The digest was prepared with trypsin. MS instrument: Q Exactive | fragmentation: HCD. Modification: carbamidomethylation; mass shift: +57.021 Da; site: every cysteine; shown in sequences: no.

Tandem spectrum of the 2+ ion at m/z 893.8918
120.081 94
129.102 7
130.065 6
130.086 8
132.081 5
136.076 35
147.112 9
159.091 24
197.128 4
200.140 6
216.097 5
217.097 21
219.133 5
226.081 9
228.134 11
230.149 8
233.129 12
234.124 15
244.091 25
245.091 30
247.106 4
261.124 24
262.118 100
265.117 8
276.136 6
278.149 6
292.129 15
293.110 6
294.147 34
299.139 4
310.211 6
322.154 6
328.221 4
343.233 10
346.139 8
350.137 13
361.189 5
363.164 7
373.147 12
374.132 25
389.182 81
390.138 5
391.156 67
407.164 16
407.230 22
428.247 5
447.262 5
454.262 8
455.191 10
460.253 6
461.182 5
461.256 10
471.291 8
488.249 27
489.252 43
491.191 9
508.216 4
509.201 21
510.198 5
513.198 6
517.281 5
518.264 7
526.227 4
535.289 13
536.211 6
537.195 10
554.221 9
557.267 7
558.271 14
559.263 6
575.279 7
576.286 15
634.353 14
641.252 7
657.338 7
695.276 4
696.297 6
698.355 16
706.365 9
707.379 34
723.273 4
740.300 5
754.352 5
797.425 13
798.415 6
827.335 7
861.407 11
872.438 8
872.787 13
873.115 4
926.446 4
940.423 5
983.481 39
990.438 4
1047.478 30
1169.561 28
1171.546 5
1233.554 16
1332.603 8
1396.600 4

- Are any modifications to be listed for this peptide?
  Yes. The peptide carries the following: oxidation on M12.

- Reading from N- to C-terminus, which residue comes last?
  It is lysine (K).

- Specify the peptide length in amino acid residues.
  It contains 13 residues.

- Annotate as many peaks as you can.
  y1 = 147.112 | y2 = 294.147 | y3 = 407.230 | y4 = 535.289 | y5 = 698.355 | y6 = 861.407 | y8 = 1047.478 | y9 = 1233.554 | y10 = 1396.600 | b2 = 262.118 | b3 = 391.156 | b4 = 554.221 | b5 = 740.300 | y1-H2O = 129.102 | y1-NH3 = 130.086 | y2-CH4SO = 230.149 | y2-H2O = 276.136 | y3-CH4SO = 343.233 | y4-CH4SO = 471.291 | y4-H2O = 517.281 | y4-NH3 = 518.264 | y5-CH4SO = 634.353 | y8-CH4SO = 983.481 | y9-CH4SO = 1169.561 | b2-NH3 = 245.091 | b3-H2O = 373.147 | b3-NH3 = 374.132 | b4-H2O = 536.211 | b4-NH3 = 537.195 | b5-NH3 = 723.273 | a2 = 234.124 | a3 = 363.164 | a4 = 526.227 | int(NE-CO) = 216.097 | int(NE-H2O) = 226.081 | int(IM(ox)-CO) = 233.129 | int(NE) = 244.091 | int(IM(ox)) = 261.124 | int(EY-CO) = 265.117 | int(YQ) = 292.129 | int(EY) = 293.110 | int(QIM(ox)) = 389.182 | int(YYQ) = 455.191 | int(GEYY) = 513.198 | immonium F = 120.081 | immonium Y = 136.076 | immonium W = 159.091

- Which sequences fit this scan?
  FNEYWGEYYQIM(ox)K
Match probability: 99%

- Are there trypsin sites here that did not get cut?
  None present.

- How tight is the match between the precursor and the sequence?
  Since the calculated m/z is 893.8927, the error works out to -1.0 ppm.